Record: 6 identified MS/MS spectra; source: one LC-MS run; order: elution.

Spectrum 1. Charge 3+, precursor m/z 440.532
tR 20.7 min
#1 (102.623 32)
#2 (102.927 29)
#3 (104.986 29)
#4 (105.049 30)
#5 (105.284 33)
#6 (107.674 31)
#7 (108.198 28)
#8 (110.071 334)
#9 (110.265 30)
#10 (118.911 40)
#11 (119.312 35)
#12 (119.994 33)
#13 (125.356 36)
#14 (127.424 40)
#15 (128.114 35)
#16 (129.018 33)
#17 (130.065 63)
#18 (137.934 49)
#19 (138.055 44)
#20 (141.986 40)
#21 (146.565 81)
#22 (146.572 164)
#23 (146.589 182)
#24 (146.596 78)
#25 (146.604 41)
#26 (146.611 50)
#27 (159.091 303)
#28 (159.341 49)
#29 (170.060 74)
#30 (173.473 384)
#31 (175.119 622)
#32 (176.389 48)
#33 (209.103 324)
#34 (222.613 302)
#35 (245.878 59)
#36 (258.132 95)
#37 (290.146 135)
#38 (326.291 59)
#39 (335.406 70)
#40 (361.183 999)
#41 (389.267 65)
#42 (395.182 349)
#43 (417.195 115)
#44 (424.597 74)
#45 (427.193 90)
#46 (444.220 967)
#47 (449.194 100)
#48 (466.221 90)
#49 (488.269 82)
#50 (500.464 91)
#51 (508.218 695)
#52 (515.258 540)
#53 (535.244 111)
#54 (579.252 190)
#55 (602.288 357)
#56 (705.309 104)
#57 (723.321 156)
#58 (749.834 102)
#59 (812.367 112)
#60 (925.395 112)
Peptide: WAHASTSAM(+15.99)ADR, confident, 99%
Annotated peaks:
#1 (102.623 32) (unassigned)
#2 (102.927 29) (unassigned)
#3 (104.986 29) (unassigned)
#4 (105.049 30) (unassigned)
#5 (105.284 33) (unassigned)
#6 (107.674 31) (unassigned)
#7 (108.198 28) (unassigned)
#8 (110.071 334) (immonium H)
#9 (110.265 30) (unassigned)
#10 (118.911 40) (unassigned)
#11 (119.312 35) (unassigned)
#12 (119.994 33) (unassigned)
#13 (125.356 36) (unassigned)
#14 (127.424 40) (unassigned)
#15 (128.114 35) (unassigned)
#16 (129.018 33) (unassigned)
#17 (130.065 63) (unassigned)
#18 (137.934 49) (unassigned)
#19 (138.055 44) (unassigned)
#20 (141.986 40) (unassigned)
#21 (146.565 81) (unassigned)
#22 (146.572 164) (unassigned)
#23 (146.589 182) (unassigned)
#24 (146.596 78) (unassigned)
#25 (146.604 41) (unassigned)
#26 (146.611 50) (unassigned)
#27 (159.091 303) (immonium W)
#28 (159.341 49) (unassigned)
#29 (170.060 74) (unassigned)
#30 (173.473 384) (unassigned)
#31 (175.119 622) (y1)
#32 (176.389 48) (unassigned)
#33 (209.103 324) (AH internal)
#34 (222.613 302) (unassigned)
#35 (245.878 59) (unassigned)
#36 (258.132 95) (unassigned)
#37 (290.146 135) (y2)
#38 (326.291 59) (unassigned)
#39 (335.406 70) (unassigned)
#40 (361.183 999) (y3)
#41 (389.267 65) (unassigned)
#42 (395.182 349) (b3)
#43 (417.195 115) (unassigned)
#44 (424.597 74) (unassigned)
#45 (427.193 90) (unassigned)
#46 (444.220 967) (y4-CH4SO)
#47 (449.194 100) (unassigned)
#48 (466.221 90) (b4)
#49 (488.269 82) (unassigned)
#50 (500.464 91) (unassigned)
#51 (508.218 695) (y4)
#52 (515.258 540) (y5-CH4SO)
#53 (535.244 111) (b5-H2O)
#54 (579.252 190) (y5)
#55 (602.288 357) (y6-CH4SO)
#56 (705.309 104) (unassigned)
#57 (723.321 156) (b7-H2O)
#58 (749.834 102) (unassigned)
#59 (812.367 112) (b8)
#60 (925.395 112) (y9)

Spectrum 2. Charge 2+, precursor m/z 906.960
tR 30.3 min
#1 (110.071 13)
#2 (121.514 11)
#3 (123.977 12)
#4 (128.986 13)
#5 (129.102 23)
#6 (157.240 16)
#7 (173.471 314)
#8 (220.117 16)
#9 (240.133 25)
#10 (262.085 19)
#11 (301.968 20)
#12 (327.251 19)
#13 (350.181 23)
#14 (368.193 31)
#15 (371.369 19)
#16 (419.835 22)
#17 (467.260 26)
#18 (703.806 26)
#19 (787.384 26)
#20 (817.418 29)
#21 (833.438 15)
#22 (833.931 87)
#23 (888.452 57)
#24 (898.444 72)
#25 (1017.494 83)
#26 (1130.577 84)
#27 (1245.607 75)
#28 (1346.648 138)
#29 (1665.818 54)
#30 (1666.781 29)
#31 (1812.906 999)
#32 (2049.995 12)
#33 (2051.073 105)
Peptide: (-17.03)-QKQVTDLEAEREQKQ, confident, 99%
Annotated peaks:
#1 (110.071 13) (unassigned)
#2 (121.514 11) (unassigned)
#3 (123.977 12) (unassigned)
#4 (128.986 13) (unassigned)
#5 (129.102 23) (unassigned)
#6 (157.240 16) (unassigned)
#7 (173.471 314) (unassigned)
#8 (220.117 16) (unassigned)
#9 (240.133 25) (b2)
#10 (262.085 19) (unassigned)
#11 (301.968 20) (unassigned)
#12 (327.251 19) (unassigned)
#13 (350.181 23) (b3-H2O)
#14 (368.193 31) (b3)
#15 (371.369 19) (unassigned)
#16 (419.835 22) (unassigned)
#17 (467.260 26) (b4)
#18 (703.806 26) (unassigned)
#19 (787.384 26) (y13(2+))
#20 (817.418 29) (y6)
#21 (833.438 15) (unassigned)
#22 (833.931 87) (b14(2+))
#23 (888.452 57) (y7)
#24 (898.444 72) (precursor-NH3(2+))
#25 (1017.494 83) (y8)
#26 (1130.577 84) (y9)
#27 (1245.607 75) (y10)
#28 (1346.648 138) (y11)
#29 (1665.818 54) (unassigned)
#30 (1666.781 29) (unassigned)
#31 (1812.906 999) (precursor)
#32 (2049.995 12) (unassigned)
#33 (2051.073 105) (unassigned)

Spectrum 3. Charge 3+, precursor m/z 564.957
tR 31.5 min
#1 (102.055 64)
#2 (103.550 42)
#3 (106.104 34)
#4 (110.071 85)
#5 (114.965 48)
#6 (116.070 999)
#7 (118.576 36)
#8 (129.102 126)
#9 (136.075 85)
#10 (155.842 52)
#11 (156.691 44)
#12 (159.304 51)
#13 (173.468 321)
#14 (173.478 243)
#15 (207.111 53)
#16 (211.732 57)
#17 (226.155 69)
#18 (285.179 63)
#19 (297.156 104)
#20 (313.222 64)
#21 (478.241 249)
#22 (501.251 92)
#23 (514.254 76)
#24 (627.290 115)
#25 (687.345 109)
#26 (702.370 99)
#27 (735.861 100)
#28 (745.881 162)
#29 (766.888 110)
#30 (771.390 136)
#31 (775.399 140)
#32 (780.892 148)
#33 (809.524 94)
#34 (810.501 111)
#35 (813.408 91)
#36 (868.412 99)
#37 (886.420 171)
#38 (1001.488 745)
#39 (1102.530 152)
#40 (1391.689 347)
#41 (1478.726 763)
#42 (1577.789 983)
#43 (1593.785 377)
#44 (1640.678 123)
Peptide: VPGSHLTPIERESSSP, probable, 85%
Annotated peaks:
#1 (102.055 64) (immonium E)
#2 (103.550 42) (unassigned)
#3 (106.104 34) (unassigned)
#4 (110.071 85) (immonium H)
#5 (114.965 48) (unassigned)
#6 (116.070 999) (y1)
#7 (118.576 36) (unassigned)
#8 (129.102 126) (unassigned)
#9 (136.075 85) (unassigned)
#10 (155.842 52) (unassigned)
#11 (156.691 44) (unassigned)
#12 (159.304 51) (unassigned)
#13 (173.468 321) (unassigned)
#14 (173.478 243) (unassigned)
#15 (207.111 53) (unassigned)
#16 (211.732 57) (unassigned)
#17 (226.155 69) (a3)
#18 (285.179 63) (unassigned)
#19 (297.156 104) (unassigned)
#20 (313.222 64) (unassigned)
#21 (478.241 249) (b5)
#22 (501.251 92) (y9(2+))
#23 (514.254 76) (unassigned)
#24 (627.290 115) (unassigned)
#25 (687.345 109) (unassigned)
#26 (702.370 99) (b13(2+))
#27 (735.861 100) (unassigned)
#28 (745.881 162) (b14(2+))
#29 (766.888 110) (unassigned)
#30 (771.390 136) (unassigned)
#31 (775.399 140) (unassigned)
#32 (780.892 148) (b15-NH3(2+))
#33 (809.524 94) (unassigned)
#34 (810.501 111) (unassigned)
#35 (813.408 91) (unassigned)
#36 (868.412 99) (unassigned)
#37 (886.420 171) (y8-H2O)
#38 (1001.488 745) (y9)
#39 (1102.530 152) (y10)
#40 (1391.689 347) (unassigned)
#41 (1478.726 763) (y14-H2O)
#42 (1577.789 983) (b15)
#43 (1593.785 377) (y15)
#44 (1640.678 123) (unassigned)

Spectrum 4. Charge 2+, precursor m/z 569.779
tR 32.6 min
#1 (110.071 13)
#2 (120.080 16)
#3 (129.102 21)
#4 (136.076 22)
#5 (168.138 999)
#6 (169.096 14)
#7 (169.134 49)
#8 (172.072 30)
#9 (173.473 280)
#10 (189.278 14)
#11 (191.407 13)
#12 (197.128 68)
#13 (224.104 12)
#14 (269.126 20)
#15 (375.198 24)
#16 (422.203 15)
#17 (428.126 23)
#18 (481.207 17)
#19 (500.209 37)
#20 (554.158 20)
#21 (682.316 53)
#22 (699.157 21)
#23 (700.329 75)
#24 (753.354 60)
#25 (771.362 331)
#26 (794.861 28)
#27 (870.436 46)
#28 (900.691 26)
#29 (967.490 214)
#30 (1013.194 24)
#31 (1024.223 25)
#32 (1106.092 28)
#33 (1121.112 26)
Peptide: GNPVASLGHSEA, probable, 90%
Annotated peaks:
#1 (110.071 13) (immonium H)
#2 (120.080 16) (unassigned)
#3 (129.102 21) (unassigned)
#4 (136.076 22) (unassigned)
#5 (168.138 999) (unassigned)
#6 (169.096 14) (unassigned)
#7 (169.134 49) (unassigned)
#8 (172.072 30) (b2)
#9 (173.473 280) (unassigned)
#10 (189.278 14) (unassigned)
#11 (191.407 13) (unassigned)
#12 (197.128 68) (unassigned)
#13 (224.104 12) (unassigned)
#14 (269.126 20) (b3)
#15 (375.198 24) (unassigned)
#16 (422.203 15) (b5-NH3)
#17 (428.126 23) (unassigned)
#18 (481.207 17) (unassigned)
#19 (500.209 37) (y5)
#20 (554.158 20) (unassigned)
#21 (682.316 53) (y7-H2O)
#22 (699.157 21) (unassigned)
#23 (700.329 75) (y7)
#24 (753.354 60) (y8-H2O)
#25 (771.362 331) (y8)
#26 (794.861 28) (unassigned)
#27 (870.436 46) (y9)
#28 (900.691 26) (unassigned)
#29 (967.490 214) (y10)
#30 (1013.194 24) (unassigned)
#31 (1024.223 25) (unassigned)
#32 (1106.092 28) (unassigned)
#33 (1121.112 26) (unassigned)

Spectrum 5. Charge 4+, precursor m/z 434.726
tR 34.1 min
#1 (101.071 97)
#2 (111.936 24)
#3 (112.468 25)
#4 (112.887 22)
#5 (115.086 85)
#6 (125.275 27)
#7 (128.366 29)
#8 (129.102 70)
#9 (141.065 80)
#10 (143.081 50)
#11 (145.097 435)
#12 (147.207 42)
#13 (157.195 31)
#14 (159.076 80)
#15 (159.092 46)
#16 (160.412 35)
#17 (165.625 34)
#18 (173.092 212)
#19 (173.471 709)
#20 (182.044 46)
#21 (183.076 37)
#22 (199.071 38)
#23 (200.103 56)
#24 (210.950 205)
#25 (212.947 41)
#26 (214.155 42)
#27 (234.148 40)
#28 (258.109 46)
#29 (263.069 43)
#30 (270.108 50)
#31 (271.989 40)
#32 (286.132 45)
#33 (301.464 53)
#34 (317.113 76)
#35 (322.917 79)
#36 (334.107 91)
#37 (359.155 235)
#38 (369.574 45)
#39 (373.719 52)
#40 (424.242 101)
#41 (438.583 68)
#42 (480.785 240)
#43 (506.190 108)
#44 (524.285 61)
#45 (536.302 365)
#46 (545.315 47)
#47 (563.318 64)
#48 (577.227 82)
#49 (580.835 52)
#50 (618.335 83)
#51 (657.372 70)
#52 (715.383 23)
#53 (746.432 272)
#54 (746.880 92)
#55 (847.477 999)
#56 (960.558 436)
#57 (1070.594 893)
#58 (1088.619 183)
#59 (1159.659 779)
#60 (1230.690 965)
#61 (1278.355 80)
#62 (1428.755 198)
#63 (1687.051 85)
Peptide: TAADM(+15.99)AAQITKRKWE, confident, 99%
Annotated peaks:
#1 (101.071 97) (immonium Q)
#2 (111.936 24) (unassigned)
#3 (112.468 25) (unassigned)
#4 (112.887 22) (unassigned)
#5 (115.086 85) (AA-CO internal)
#6 (125.275 27) (unassigned)
#7 (128.366 29) (unassigned)
#8 (129.102 70) (unassigned)
#9 (141.065 80) (unassigned)
#10 (143.081 50) (AA internal)
#11 (145.097 435) (a2)
#12 (147.207 42) (unassigned)
#13 (157.195 31) (unassigned)
#14 (159.076 80) (unassigned)
#15 (159.092 46) (immonium W)
#16 (160.412 35) (unassigned)
#17 (165.625 34) (unassigned)
#18 (173.092 212) (b2)
#19 (173.471 709) (unassigned)
#20 (182.044 46) (unassigned)
#21 (183.076 37) (unassigned)
#22 (199.071 38) (unassigned)
#23 (200.103 56) (AQ internal)
#24 (210.950 205) (unassigned)
#25 (212.947 41) (unassigned)
#26 (214.155 42) (unassigned)
#27 (234.148 40) (unassigned)
#28 (258.109 46) (AAD internal)
#29 (263.069 43) (DM(+15.99) internal)
#30 (270.108 50) (unassigned)
#31 (271.989 40) (unassigned)
#32 (286.132 45) (unassigned)
#33 (301.464 53) (unassigned)
#34 (317.113 76) (unassigned)
#35 (322.917 79) (unassigned)
#36 (334.107 91) (ADM(+15.99) internal)
#37 (359.155 235) (b4)
#38 (369.574 45) (unassigned)
#39 (373.719 52) (y5(2+))
#40 (424.242 101) (y6(2+))
#41 (438.583 68) (unassigned)
#42 (480.785 240) (y7(2+))
#43 (506.190 108) (b5)
#44 (524.285 61) (unassigned)
#45 (536.302 365) (y8-NH3(2+))
#46 (545.315 47) (unassigned)
#47 (563.318 64) (unassigned)
#48 (577.227 82) (b6)
#49 (580.835 52) (unassigned)
#50 (618.335 83) (y4)
#51 (657.372 70) (unassigned)
#52 (715.383 23) (unassigned)
#53 (746.432 272) (y5)
#54 (746.880 92) (y12(2+))
#55 (847.477 999) (y6)
#56 (960.558 436) (y7)
#57 (1070.594 893) (unassigned)
#58 (1088.619 183) (y8)
#59 (1159.659 779) (y9)
#60 (1230.690 965) (y10)
#61 (1278.355 80) (unassigned)
#62 (1428.755 198) (y12-CH4SO)
#63 (1687.051 85) (unassigned)

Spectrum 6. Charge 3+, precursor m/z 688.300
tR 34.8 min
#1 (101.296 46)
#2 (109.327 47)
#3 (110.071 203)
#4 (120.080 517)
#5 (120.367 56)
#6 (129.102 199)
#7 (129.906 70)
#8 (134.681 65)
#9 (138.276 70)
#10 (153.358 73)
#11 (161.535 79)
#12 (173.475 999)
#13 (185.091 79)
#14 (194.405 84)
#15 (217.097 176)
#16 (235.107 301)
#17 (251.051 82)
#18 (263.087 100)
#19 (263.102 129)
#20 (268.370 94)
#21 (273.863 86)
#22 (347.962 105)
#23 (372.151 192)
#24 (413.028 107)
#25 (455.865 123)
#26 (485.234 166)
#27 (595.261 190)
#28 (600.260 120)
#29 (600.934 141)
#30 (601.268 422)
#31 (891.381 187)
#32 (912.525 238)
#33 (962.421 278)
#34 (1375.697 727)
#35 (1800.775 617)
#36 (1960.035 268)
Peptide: FDPEEKHSMAYQDLHSE, probable, 90%
Annotated peaks:
#1 (101.296 46) (unassigned)
#2 (109.327 47) (unassigned)
#3 (110.071 203) (immonium H)
#4 (120.080 517) (immonium F)
#5 (120.367 56) (unassigned)
#6 (129.102 199) (unassigned)
#7 (129.906 70) (unassigned)
#8 (134.681 65) (unassigned)
#9 (138.276 70) (unassigned)
#10 (153.358 73) (unassigned)
#11 (161.535 79) (unassigned)
#12 (173.475 999) (unassigned)
#13 (185.091 79) (unassigned)
#14 (194.405 84) (unassigned)
#15 (217.097 176) (unassigned)
#16 (235.107 301) (a2)
#17 (251.051 82) (unassigned)
#18 (263.087 100) (unassigned)
#19 (263.102 129) (b2)
#20 (268.370 94) (unassigned)
#21 (273.863 86) (unassigned)
#22 (347.962 105) (unassigned)
#23 (372.151 192) (y3)
#24 (413.028 107) (unassigned)
#25 (455.865 123) (unassigned)
#26 (485.234 166) (y4)
#27 (595.261 190) (unassigned)
#28 (600.260 120) (y5)
#29 (600.934 141) (y15(3+))
#30 (601.268 422) (unassigned)
#31 (891.381 187) (y7)
#32 (912.525 238) (unassigned)
#33 (962.421 278) (y8)
#34 (1375.697 727) (unassigned)
#35 (1800.775 617) (y15)
#36 (1960.035 268) (unassigned)

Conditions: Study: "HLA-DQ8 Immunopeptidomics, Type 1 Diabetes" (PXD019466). The sample analysed here came from Homo sapiens. Peptides presented by HLA-DQ8 were immunopurified from one EBV-transformed B lymphoblastoid cell line to identify linear, spliced and modified peptides. The design is a single sample split into HPLC fractions, with no comparison between conditions. Recorded for this sample: material: B lymphoblastoid cells (EBV-transformed), HLA-DQ8 immunopurified peptides; extract: anti-HLA-DQ immunoaffinity, acid elution. No protease step here; the peptides were measured undigested. Data acquired on Orbitrap Fusion.